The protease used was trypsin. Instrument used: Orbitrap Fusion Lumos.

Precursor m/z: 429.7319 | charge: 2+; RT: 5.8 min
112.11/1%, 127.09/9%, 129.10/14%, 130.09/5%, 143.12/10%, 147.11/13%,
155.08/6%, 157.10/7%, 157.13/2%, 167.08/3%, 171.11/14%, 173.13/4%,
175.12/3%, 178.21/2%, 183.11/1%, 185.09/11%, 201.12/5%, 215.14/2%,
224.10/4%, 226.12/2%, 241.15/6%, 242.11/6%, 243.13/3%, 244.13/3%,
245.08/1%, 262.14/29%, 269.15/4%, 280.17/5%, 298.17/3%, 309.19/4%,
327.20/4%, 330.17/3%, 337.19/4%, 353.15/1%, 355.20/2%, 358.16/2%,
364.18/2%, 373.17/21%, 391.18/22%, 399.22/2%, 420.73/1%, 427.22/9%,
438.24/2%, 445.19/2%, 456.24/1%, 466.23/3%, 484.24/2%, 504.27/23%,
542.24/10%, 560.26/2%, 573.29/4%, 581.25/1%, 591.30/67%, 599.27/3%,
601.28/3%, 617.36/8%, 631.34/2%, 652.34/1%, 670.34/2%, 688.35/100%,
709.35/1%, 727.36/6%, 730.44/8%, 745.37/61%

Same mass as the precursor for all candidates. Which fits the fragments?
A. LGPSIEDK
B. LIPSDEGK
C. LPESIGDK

A

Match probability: 99%
Fragment matches: y1 (147.11) | y2 (262.14) | y3 (391.18) | y4 (504.27) | y5 (591.30) | y6 (688.35) | y7 (745.37) | b2 (171.11) | b4 (355.20) | y1-H2O (129.10) | y1-NH3 (130.09) | y2-H2O (244.13) | y3-H2O (373.17) | y5-H2O (573.29) | y6-H2O (670.34) | y7-H2O (727.36) | y7-H2O^2 (364.18) | b4-H2O (337.19) | a2 (143.12) | a4 (327.20) | p-H2O^2 (420.73) | internal GP-CO (127.09) | internal GP (155.08) | internal PS-CO (157.10) | internal PS-H2O (167.08) | internal SI-CO (173.13) | internal SI-H2O (183.11) | internal PS (185.09) | internal SI (201.12) | internal IE-CO (215.14) | internal GPS-H2O (224.10) | internal GPS (242.11) | internal IE (243.13) | internal ED (245.08) | internal PSI-H2O (280.17) | internal PSI (298.17) | internal SIE (330.17) | internal IED (358.16) | internal PSIE (427.22) | internal SIED (445.19) | internal PSIED (542.24)